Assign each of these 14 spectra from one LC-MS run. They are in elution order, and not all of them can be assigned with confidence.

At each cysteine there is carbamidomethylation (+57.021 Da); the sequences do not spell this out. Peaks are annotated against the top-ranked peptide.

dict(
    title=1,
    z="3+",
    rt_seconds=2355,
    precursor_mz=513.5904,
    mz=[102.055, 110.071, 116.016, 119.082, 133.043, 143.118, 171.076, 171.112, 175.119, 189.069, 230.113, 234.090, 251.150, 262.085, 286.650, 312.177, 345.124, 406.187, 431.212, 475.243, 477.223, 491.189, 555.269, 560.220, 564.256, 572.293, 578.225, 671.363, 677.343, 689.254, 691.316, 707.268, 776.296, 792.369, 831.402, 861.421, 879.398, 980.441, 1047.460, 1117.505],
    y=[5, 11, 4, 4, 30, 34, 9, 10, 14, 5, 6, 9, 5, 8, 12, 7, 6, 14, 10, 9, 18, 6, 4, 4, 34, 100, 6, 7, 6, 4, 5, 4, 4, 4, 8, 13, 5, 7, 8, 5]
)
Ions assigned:
- 175.12: y1 +R
- 406.19: y3 +AC
- 477.22: y4 +A
- 564.26: y5 +S
- 677.34: y6 +L
- 792.37: y7 +D
- 879.40: y8 +S
- 980.44: y9 +T
- 1117.51: y10 +H
- 171.11: b2 +AV
- 861.42: b8
- 431.21: b8++
- 143.12: a2
- 230.11: internal SAA
- 110.07: imm H
- 133.04: imm C(cam)
Possible identities:
  AVLHHTSDLSAACR with an M+1 precursor, 0.99
Modifications: only the fixed ones | Intensity explained: 47% | Backbone bonds with an ion: 10 of 13 | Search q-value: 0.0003

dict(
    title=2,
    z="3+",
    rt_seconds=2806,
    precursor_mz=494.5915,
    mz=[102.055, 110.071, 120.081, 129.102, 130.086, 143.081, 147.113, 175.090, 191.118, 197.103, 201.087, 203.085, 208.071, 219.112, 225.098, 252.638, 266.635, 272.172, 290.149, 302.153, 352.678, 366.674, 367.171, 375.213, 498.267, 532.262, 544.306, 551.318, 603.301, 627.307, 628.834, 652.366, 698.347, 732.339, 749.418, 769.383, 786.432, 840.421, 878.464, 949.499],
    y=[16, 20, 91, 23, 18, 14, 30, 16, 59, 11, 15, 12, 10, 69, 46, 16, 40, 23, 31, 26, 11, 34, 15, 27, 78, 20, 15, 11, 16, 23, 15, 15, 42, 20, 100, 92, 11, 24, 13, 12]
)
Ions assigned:
- 147.11: y1 +K
- 551.32: y5
- 652.37: y6 +T
- 749.42: y7 +P
- 375.21: y7++
- 878.46: y8 +E
- 949.50: y9 +A
- 628.83: y12++ +GIH
- 225.10: b2 +SH
- 532.26: b5 +GIH
- 266.64: b5++
- 603.30: b6 +A
- 302.15: b6++
- 732.34: b7 +E
- 366.67: b7++
- 129.10: y1-H2O
- 130.09: y1-NH3
- 197.10: a2
- 201.09: internal AE
- 102.06: imm E
- 110.07: imm H
- 120.08: imm F
Possible identities:
  SHGIHAEPTTFGVK with an M+1 precursor, 0.99
Modifications: none | Intensity explained: 52% | Backbone bonds with an ion: 7 of 13 | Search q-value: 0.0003

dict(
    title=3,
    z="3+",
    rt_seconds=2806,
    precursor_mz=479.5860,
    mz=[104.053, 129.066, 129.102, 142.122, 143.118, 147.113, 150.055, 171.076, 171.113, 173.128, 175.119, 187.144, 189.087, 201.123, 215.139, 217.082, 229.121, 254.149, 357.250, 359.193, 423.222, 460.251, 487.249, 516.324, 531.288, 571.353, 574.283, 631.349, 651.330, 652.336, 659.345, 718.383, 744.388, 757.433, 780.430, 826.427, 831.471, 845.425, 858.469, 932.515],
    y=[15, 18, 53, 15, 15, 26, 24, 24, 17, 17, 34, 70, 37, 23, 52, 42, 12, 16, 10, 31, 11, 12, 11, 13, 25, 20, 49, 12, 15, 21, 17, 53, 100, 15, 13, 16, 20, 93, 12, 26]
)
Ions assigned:
- 175.12: y1 +R
- 516.32: y5
- 631.35: y6 +D
- 718.38: y7 +S
- 831.47: y8 +L
- 932.52: y9 +T
- 217.08: b2 +TD
- 189.09: a2
Possible identities:
  TDTSVTLSDAAAKR with an M+1 precursor, 0.99
Modifications: none | Intensity explained: 21% | Backbone bonds with an ion: 7 of 13 | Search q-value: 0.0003

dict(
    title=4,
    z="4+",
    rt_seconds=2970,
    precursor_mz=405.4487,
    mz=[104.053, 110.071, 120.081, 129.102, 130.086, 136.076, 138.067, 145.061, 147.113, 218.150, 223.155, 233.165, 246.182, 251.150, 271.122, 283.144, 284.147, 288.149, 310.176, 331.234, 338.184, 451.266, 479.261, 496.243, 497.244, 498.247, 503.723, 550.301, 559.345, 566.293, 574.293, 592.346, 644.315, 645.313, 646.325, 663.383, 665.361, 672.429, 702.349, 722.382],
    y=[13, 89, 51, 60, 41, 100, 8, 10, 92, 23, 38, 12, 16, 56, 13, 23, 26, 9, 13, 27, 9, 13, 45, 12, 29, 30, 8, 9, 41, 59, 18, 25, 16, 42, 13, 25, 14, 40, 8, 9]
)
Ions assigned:
- 147.11: y1 +K
- 246.18: y2 +V
- 503.72: y8++
- 496.24: y12+++
- 288.15: b2 +MR
- 129.10: y1-H2O
- 130.09: y1-NH3
- 271.12: b2-NH3
- 104.05: imm M
- 110.07: imm H
- 136.08: imm Y
Possible identities:
  MRPNIDTHDYEVK with an M+1 precursor, 0.90
Modifications: none | Intensity explained: 38% | Backbone bonds with an ion: 5 of 12 | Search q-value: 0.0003

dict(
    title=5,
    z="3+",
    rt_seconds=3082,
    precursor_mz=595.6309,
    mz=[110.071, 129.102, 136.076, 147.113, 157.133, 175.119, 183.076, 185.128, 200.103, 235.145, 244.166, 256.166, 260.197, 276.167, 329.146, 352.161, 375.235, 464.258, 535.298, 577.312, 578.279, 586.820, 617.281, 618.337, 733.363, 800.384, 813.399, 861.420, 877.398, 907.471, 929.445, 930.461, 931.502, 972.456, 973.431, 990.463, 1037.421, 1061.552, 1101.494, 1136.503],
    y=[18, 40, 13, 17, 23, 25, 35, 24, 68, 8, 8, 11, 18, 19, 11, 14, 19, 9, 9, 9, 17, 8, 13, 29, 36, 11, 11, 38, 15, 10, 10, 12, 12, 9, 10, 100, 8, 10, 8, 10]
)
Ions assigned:
- 175.12: y1 +R
- 617.28: y5
- 877.40: y7 +PY
- 1037.42: y8 +C
- 1136.50: y9 +V
- 800.38: y14++
- 185.13: b2 +LA
- 256.17: b3 +A
- 535.30: b6 +AAH
- 813.40: y7-CH4SO
- 973.43: y8-CH4SO
- 157.13: a2
- 110.07: imm H
- 136.08: imm Y
Possible identities:
  LAAAAHIVCPYSHAM(ox)R with an M+1 precursor, 0.99
Modifications: oxidation on M15 | Intensity explained: 26% | Backbone bonds with an ion: 8 of 15 | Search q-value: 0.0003

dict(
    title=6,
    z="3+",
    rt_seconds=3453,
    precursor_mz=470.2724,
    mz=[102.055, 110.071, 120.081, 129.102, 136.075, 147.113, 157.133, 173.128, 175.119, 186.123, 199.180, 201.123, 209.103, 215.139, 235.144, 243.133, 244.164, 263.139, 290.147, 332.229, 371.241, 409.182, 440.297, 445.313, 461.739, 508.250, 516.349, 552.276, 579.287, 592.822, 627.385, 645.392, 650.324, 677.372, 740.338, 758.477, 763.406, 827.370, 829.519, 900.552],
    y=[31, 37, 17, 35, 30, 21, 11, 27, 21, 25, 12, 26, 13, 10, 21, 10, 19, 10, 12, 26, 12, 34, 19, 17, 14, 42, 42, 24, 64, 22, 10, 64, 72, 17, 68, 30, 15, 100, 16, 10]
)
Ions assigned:
- 147.11: y1 +K
- 332.23: y3 +GK
- 445.31: y4 +I
- 516.35: y5 +A
- 645.39: y6 +E
- 758.48: y7 +L
- 829.52: y8 +A
- 900.55: y9 +A
- 209.10: b2 +HA
- 409.18: b4 +EA
- 508.25: b5 +V
- 579.29: b6 +A
- 290.15: b6++
- 650.32: b7 +A
- 763.41: b8 +L
- 129.10: y1-H2O
- 627.39: y6-H2O
- 186.12: internal GK
- 215.14: internal LE-CO
- 243.13: internal LE
- 102.06: imm E
- 110.07: imm H
Possible identities:
  HAEAVAALEAIGKK with an M+1 precursor, 0.99
Modifications: none | Intensity explained: 57% | Backbone bonds with an ion: 10 of 13 | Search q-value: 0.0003

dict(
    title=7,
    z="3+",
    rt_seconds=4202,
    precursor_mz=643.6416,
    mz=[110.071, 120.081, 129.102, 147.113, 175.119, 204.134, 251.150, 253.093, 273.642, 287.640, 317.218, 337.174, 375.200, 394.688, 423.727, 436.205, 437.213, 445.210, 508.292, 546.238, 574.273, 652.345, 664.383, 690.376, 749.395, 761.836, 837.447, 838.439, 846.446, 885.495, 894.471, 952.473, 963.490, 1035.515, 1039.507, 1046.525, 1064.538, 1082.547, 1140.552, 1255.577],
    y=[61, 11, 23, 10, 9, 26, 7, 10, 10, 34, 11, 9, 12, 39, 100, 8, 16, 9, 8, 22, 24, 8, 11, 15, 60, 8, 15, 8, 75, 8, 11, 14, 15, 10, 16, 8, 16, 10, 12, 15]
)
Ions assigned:
- 147.11: y1 +K
- 204.13: y2 +G
- 317.22: y3 +L
- 690.38: y7
- 837.45: y8 +F
- 952.47: y9 +D
- 1039.51: y10 +S
- 1140.55: y11 +T
- 1255.58: y12 +D
- 253.09: b2 +HD
- 437.21: b4 +LA
- 574.27: b5 +H
- 287.64: b5++
- 337.17: b6++ +V
- 394.69: b7++ +D
- 445.21: b8++ +T
- 546.24: b10++ +SD
- 129.10: y1-H2O
- 436.21: b8-H2O++
- 761.84: b14-H2O++
- 110.07: imm H
- 120.08: imm F
Possible identities:
  HDLAHVDTSDFSNTALGK with an M+1 precursor, 0.99
Modifications: none | Intensity explained: 51% | Backbone bonds with an ion: 12 of 17 | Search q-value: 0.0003

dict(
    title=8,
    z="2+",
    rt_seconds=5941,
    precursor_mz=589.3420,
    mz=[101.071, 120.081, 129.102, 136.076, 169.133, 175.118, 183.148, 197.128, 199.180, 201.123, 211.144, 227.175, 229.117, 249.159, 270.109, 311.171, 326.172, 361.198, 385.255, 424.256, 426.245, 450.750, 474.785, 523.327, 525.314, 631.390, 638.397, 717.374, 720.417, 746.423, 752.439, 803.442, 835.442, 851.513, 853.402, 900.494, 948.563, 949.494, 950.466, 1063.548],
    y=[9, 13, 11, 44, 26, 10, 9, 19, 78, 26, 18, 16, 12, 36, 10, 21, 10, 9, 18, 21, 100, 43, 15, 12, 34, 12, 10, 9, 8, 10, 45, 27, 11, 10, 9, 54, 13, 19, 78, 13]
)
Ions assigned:
- 175.12: y1 +R
- 426.25: y4 +PPG
- 525.31: y5 +V
- 638.40: y6 +L
- 752.44: y7 +N
- 851.51: y8 +V
- 948.56: y9 +P
- 474.79: y9++
- 229.12: b2 +DL
- 326.17: b3 +P
- 201.12: a2
- 311.17: internal PVN
- 424.26: internal LPVN
- 523.33: internal PVNLV
Possible identities:
  DLPVNLVPPGR with an M+1 precursor, 0.99
Modifications: none | Intensity explained: 36% | Backbone bonds with an ion: 7 of 10 | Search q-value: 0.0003

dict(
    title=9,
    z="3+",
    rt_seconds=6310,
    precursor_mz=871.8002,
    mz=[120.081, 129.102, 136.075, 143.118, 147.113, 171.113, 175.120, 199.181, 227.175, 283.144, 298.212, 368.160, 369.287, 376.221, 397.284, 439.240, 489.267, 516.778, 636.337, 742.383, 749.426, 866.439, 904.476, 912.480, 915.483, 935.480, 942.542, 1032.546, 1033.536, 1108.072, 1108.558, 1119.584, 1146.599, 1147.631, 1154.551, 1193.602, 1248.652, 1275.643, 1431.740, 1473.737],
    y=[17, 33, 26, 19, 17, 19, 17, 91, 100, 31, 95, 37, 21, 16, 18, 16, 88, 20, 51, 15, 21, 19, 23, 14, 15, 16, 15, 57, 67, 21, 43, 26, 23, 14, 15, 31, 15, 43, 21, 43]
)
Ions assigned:
- 147.11: y1 +K
- 489.27: y5
- 636.34: y6 +F
- 749.43: y7 +L
- 935.48: y8 +W
- 1032.55: y9 +P
- 516.78: y9++
- 1119.58: y10 +S
- 1473.74: y13 +PQE
- 915.48: y16++ +VKE
- 1108.07: y20++
- 227.18: b2 +LL
- 298.21: b3 +A
- 397.28: b4 +V
- 129.10: y1-H2O
- 199.18: a2
- 369.29: a4
- 143.12: internal AV-CO
- 171.11: internal AV
- 120.08: imm F
Possible identities:
  LLAVENAAVKEPQESPWLFPSASK with an M+2 precursor, 0.70
  LLAVEN(deam)AAVKEPQESPWLFPSASK with an M+1 precursor, 0.30
A deamidated peptide is hard to tell from a heavier isotope of the unmodified one.
Protein's organism: Rhizobium johnstonii

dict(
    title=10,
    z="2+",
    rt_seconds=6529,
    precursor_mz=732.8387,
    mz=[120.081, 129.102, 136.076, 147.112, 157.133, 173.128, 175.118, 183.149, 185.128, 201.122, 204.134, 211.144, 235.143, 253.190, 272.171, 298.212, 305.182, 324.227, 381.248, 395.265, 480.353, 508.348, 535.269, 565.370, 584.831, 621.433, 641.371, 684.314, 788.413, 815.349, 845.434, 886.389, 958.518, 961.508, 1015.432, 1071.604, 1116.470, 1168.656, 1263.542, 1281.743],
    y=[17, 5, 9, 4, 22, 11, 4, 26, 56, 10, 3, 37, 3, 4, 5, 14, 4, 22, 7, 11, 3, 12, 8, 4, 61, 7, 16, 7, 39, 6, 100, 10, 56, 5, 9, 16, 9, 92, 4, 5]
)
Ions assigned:
- 175.12: y1 +R
- 684.31: y5
- 815.35: y6 +M
- 886.39: y7 +A
- 1015.43: y8 +E
- 1116.47: y9 +T
- 1263.54: y10 +F
- 201.12: b2 +SL
- 173.13: a2
- 120.08: imm F
- 136.08: imm Y
Possible identities:
  SLFTEAMSQMYR with an M+1 precursor, 0.90
Modifications: none | Intensity explained: 13% | Backbone bonds with an ion: 7 of 11 | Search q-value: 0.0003

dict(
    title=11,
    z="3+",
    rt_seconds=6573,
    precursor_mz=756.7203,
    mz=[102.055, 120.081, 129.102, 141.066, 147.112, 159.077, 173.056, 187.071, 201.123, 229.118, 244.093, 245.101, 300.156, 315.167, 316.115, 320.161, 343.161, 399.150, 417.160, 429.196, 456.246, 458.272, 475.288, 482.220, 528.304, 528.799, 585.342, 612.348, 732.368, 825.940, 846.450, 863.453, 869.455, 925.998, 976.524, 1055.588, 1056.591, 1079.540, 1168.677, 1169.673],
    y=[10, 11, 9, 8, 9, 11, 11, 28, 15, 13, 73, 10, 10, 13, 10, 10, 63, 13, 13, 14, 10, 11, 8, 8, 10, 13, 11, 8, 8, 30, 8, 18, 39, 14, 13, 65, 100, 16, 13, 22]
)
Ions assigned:
- 458.27: y4
- 863.45: y15++
- 229.12: b2 +DL
- 300.16: b3 +A
- 429.20: b4 +E
- 201.12: a2
- 102.06: imm E
Possible identities:
  DLAEIPDNVKNNMEIIPVSR with an M+1 precursor, 0.35
  DLAEIPDNVKN(deam)NMEIIPVSR, 0.10
  DLAEIPDNVKNN(deam)MEIIPVSR, 0.10
  DLAEIPDN(deam)VKNNMEIIPVSR, 0.10
  something unlisted, 0.35
A deamidated peptide is hard to tell from a heavier isotope of the unmodified one.

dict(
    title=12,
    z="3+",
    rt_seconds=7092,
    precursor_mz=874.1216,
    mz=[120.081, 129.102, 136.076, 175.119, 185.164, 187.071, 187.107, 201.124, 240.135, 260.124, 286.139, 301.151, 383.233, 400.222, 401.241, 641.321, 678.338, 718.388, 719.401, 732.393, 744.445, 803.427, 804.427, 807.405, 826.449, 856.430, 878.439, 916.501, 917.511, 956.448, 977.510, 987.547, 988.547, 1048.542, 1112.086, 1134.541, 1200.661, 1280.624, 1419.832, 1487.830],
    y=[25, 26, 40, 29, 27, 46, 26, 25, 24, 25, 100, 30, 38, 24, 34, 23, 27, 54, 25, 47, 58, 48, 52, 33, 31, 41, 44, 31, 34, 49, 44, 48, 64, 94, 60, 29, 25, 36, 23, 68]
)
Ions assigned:
- 175.12: y1 +R
- 732.39: y6
- 803.43: y7 +A
- 916.50: y8 +L
- 987.55: y9 +A
- 187.11: b2 +VS
- 301.15: b3 +N
- 400.22: b4 +V
- 286.14: internal GEV
- 136.08: imm Y
- 804.43: y7 isotope
- 917.51: y8 isotope
- 988.55: y9 isotope
Possible identities:
  VSNVYNPATGEVQATVALASVEELR with an M+3 precursor, 0.75
  VSNVYN(deam)PATGEVQATVALASVEELR with an M+2 precursor, 0.10
  VSNVYNPATGEVQ(deam)ATVALASVEELR with an M+2 precursor, 0.05
A deamidated peptide is hard to tell from a heavier isotope of the unmodified one.

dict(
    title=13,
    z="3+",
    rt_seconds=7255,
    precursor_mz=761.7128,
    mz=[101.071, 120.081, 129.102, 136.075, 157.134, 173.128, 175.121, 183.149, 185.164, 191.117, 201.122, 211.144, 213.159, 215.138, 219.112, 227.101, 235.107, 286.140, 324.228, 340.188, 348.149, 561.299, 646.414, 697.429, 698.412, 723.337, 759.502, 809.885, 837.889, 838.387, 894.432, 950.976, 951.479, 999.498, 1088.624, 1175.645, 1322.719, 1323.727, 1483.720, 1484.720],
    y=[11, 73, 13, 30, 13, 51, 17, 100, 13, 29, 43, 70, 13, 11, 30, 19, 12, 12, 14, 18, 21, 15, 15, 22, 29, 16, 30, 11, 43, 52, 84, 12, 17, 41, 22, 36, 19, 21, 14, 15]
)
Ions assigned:
- 175.12: y1 +R
- 723.34: y12++
- 837.89: y15++ +GTA
- 894.43: y16++ +L
- 950.98: y17++ +I
- 999.50: y18++ +P
- 286.14: b3 +N(deam)GI
- 324.23: internal IPI
- 838.39: y15++ isotope
- 951.48: y17++ isotope
Possible identities:
  N(deam)GIPILGTAPDMIDLAEDRDR, 0.85
  something unlisted, 0.15
Modifications: deamidation on N1 | Intensity explained: 27% | Backbone bonds with an ion: 6 of 20 | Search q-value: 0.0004

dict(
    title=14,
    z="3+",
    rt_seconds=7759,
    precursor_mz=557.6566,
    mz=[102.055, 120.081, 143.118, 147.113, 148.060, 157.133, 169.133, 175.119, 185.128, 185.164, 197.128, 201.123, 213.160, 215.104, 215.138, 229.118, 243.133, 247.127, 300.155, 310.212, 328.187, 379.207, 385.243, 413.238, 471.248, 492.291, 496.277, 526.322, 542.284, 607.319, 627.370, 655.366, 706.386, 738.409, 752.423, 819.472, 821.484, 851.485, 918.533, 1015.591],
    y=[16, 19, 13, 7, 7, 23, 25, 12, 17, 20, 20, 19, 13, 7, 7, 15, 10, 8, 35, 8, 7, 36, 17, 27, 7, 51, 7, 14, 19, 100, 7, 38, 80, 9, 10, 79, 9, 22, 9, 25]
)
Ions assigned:
- 175.12: y1 +R
- 379.21: y3 +GF
- 492.29: y4 +L
- 607.32: y5 +D
- 706.39: y6 +V
- 819.47: y7 +L
- 918.53: y8 +V
- 1015.59: y9 +P
- 185.13: b2 +LA
- 300.16: b3 +D
- 413.24: b4 +I
- 526.32: b5 +I
- 655.37: b6 +E
- 752.42: b7 +P
- 851.49: b8 +V
- 157.13: a2
- 385.24: a4
- 627.37: a6
- 169.13: internal PV-CO
- 185.16: internal VL-CO
- 197.13: internal PV
- 201.12: internal DI-CO
- 213.16: internal VL
- 215.10: internal VD
- 215.14: internal IE-CO
- 229.12: internal DI
- 243.13: internal IE
- 310.21: internal PVL
- 328.19: internal LVD
- 102.06: imm E
- 120.08: imm F
Possible identities:
  LADIIEPVLVDLGFR with an M+1 precursor, 0.99
Modifications: none | Intensity explained: 90% | Backbone bonds with an ion: 12 of 14 | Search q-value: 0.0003 | Protein's organism: Rhizobium johnstonii

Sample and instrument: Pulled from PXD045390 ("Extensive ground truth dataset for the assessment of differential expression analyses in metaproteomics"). Digestion of the proteins employed trypsin. Spectra from Orbitrap Exploris 480, fragmentation method HCD.